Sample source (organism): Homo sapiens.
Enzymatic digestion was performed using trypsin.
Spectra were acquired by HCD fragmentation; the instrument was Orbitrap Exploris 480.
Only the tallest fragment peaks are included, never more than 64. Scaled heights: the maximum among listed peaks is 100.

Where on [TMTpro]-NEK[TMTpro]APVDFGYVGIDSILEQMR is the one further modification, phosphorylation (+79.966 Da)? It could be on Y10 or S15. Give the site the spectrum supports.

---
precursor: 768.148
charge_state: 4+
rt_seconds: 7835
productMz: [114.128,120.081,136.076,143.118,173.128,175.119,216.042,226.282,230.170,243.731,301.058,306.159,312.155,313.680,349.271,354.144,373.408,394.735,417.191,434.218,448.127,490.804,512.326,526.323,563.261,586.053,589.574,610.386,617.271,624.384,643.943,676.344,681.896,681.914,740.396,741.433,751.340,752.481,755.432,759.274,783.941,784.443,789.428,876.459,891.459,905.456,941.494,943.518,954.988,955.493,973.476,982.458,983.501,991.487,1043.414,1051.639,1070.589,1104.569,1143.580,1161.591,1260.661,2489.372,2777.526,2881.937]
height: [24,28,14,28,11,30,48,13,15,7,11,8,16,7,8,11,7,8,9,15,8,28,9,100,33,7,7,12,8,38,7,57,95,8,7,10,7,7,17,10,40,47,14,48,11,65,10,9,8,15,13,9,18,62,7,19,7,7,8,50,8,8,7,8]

The site turns out to be Y10: [TMTpro]-NEK[TMTpro]APVDFGY[Phospho]VGIDSILEQMR. Localization to Y10 is in line with b10^2 at 905.456, y8 at 991.487 and y10 at 1161.591; localization to S15 is not.

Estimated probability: 99%
Fragment annotation: 120.08 (imm F), 136.08 (imm Y), 175.12 (y1), 216.04 (imm Y(ph)), 301.06 (int(GY[Phospho])), 306.16 (y2), 312.16 (int(PVD)), 417.19 (y3-NH3), 434.22 (y3), 448.13 (int(FGY[Phospho])), 490.80 (b3^2), 526.32 (b4^2), 563.26 (y4), 624.38 (b6^2), 676.34 (y5), 681.90 (b7^2), 755.43 (b8^2), 759.27 (int(PVDFGY[Phospho])), 783.94 (b9^2), 784.44 (b9^2 13C), 789.43 (y6), 876.46 (y7), 905.46 (b10^2), 954.99 (b11^2), 955.49 (b11^2 13C), 973.48 (y8-H2O), 983.50 (b12^2), 991.49 (y8), 1051.64 (b4), 1104.57 (y9), 1143.58 (y10-H2O), 1161.59 (y10), 1260.66 (y11)